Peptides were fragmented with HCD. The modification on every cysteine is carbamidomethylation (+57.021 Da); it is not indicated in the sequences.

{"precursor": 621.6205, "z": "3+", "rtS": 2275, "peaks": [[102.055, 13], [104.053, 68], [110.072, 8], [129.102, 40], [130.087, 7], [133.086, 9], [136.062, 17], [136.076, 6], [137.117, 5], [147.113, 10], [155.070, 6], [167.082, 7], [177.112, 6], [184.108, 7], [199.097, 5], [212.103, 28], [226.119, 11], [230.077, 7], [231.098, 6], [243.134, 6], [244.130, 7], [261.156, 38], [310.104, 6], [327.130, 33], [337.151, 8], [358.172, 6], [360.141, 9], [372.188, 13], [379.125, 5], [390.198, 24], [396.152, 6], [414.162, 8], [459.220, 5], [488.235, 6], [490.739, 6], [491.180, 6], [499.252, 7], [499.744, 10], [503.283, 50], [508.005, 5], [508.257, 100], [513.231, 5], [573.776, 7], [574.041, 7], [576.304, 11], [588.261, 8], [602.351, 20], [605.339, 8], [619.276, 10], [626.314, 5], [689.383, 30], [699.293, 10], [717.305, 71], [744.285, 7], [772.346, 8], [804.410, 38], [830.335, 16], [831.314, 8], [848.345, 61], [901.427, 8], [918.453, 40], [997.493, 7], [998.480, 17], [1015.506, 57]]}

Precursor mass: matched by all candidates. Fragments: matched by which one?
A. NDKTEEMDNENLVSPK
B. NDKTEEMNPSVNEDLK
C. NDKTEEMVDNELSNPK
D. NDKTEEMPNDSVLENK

D; NDKTEEMPNDSVLENK.

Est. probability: 99%
Fragment assignments:
147.113: y1 +K
261.156: y2 +N
390.198: y3 +E
503.283: y4 +L
602.351: y5 +V
689.383: y6 +S
804.410: y7 +D
918.453: y8 +N
1015.506: y9 +P
508.257: y9++
573.776: y10++ +M
230.077: b2 +ND
358.172: b3 +K
459.220: b4 +T
588.261: b5 +E
717.305: b6 +E
848.345: b7 +M
129.102: y1-H2O
130.087: y1-NH3
244.130: y2-NH3
372.188: y3-H2O
901.427: y8-NH3
997.493: y9-H2O
998.480: y9-NH3
499.252: y9-H2O++
499.744: y9-NH3++
699.293: b6-H2O
830.335: b7-H2O
831.314: b7-NH3
184.108: internal PN-CO
212.103: internal PN
231.098: internal TE
243.134: internal LE
327.130: internal PND
360.141: internal TEE
414.162: internal PNDS
488.235: internal KTEE
491.180: internal TEEM
513.231: internal PNDSV
626.314: internal PNDSVL
102.055: imm. E
104.053: imm. M